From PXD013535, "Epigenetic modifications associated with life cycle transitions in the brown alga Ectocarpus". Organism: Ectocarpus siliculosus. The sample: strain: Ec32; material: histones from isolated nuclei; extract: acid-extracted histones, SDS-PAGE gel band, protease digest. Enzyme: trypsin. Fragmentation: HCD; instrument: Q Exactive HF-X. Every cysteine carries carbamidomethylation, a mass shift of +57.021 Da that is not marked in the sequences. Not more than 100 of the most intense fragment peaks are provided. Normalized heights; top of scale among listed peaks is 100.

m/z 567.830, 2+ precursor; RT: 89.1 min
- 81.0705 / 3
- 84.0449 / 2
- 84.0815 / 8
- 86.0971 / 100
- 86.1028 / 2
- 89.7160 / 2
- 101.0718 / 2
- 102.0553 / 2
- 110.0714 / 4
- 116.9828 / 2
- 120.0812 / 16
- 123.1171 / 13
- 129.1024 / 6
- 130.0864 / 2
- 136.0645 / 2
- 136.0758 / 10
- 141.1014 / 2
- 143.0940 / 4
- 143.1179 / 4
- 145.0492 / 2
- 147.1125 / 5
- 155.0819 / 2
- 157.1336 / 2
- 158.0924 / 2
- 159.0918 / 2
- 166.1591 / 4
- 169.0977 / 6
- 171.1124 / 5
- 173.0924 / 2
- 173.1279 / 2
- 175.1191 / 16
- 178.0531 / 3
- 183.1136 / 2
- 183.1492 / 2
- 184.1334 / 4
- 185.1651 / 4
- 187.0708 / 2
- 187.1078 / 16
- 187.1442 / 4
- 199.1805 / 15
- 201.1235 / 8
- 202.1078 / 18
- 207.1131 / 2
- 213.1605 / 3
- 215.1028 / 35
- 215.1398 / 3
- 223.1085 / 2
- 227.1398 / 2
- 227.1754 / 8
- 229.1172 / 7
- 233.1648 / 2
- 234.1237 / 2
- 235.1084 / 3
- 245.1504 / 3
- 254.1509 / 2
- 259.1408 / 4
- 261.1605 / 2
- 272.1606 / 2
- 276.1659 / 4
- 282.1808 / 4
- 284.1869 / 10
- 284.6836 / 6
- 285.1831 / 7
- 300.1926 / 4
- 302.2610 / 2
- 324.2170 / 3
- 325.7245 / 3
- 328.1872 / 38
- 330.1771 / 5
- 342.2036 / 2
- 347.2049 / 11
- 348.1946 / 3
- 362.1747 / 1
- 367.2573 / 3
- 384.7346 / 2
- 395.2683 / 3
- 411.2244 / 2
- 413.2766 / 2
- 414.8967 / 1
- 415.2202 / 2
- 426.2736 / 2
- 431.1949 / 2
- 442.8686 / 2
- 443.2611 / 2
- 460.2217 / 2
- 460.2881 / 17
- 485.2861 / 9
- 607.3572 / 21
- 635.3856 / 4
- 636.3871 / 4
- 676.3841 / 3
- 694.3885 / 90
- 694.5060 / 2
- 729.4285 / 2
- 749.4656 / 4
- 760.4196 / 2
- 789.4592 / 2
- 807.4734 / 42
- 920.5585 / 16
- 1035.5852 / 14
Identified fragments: 175.1191 (y1 +R), 276.1659 (y2 +T), 347.2049 (y3 +A), 460.2881 (y4 +I), 607.3572 (y5 +F), 694.3885 (y6 +S), 807.4734 (y7 +L), 920.5585 (y8 +L), 1035.5852 (y9 +D), 215.1028 (b2 +VD), 328.1872 (b3 +L), 158.0924 (y1-NH3), 259.1408 (y2-NH3), 330.1771 (y3-NH3), 443.2611 (y4-NH3), 676.3841 (y6-H2O), 789.4592 (y7-H2O), 187.1078 (a2), 300.1926 (a3), 155.0819 (internal AT-H2O), 173.0924 (internal AT), 173.1279 (internal LS-CO), 183.1136 (internal LS-H2O), 199.1805 (internal LL-CO), 201.1235 (internal LS), 207.1131 (internal SF-CO), 227.1754 (internal LL), 229.1172 (internal DL), 233.1648 (internal FI-CO), 235.1084 (internal SF), 261.1605 (internal FI), 342.2036 (internal DLL), 348.1946 (internal LSF), 86.0971 (immonium L/I), 120.0812 (immonium F)
Candidate peptides: {"VDLLSFIATR": 0.99}
Modified residues: none
Species: Ectocarpus siliculosus
Neutral mass: 1133.645 Da
Order taken from the database: none